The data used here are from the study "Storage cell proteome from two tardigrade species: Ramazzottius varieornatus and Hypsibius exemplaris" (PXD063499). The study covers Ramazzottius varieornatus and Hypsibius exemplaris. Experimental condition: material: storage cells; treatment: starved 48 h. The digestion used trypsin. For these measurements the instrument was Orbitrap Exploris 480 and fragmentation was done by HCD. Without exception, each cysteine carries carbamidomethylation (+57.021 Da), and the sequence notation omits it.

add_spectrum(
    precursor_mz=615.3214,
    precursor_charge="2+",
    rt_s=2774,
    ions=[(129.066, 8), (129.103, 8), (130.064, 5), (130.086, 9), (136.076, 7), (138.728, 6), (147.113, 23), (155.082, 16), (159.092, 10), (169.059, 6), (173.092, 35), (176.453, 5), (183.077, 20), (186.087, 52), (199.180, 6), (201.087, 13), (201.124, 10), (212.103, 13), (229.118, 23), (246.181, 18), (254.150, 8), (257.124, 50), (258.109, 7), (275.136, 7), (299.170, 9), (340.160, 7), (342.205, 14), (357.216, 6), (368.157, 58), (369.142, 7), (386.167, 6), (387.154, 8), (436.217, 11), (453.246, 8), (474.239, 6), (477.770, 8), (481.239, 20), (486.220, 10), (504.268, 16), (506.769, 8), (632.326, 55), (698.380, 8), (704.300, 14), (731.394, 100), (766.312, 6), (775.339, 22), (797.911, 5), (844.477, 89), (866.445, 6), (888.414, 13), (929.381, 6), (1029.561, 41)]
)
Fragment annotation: {"147.113": "y1 +K", "246.181": "y2 +V", "504.268": "y4 +EE", "632.326": "y5 +Q", "731.394": "y6 +V", "844.477": "y7 +L", "1029.561": "y9 +GQ", "201.087": "b2 +EA", "258.109": "b3 +G", "386.167": "b4 +Q", "129.103": "y1-H2O", "130.086": "y1-NH3", "357.216": "y3-H2O", "477.770": "y8-H2O^2", "506.769": "y9-NH3^2", "183.077": "b2-H2O", "368.157": "b4-H2O", "369.142": "b4-NH3", "481.239": "b5-H2O", "173.092": "a2", "129.066": "internal AG", "186.087": "internal GQ", "201.124": "internal EV-CO", "229.118": "internal EV", "257.124": "internal AGQ", "299.170": "internal GQL", "387.154": "internal QEE", "486.220": "internal VQEE"}
Call: EAGQLVQEEVK
Est. probability: 0.99
Molecular formula: C52H88N14O20
Mass error: -1.4 ppm
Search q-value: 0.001
Measured neutral mass: 1228.628 Da
Stretches of unproven order: E1-A2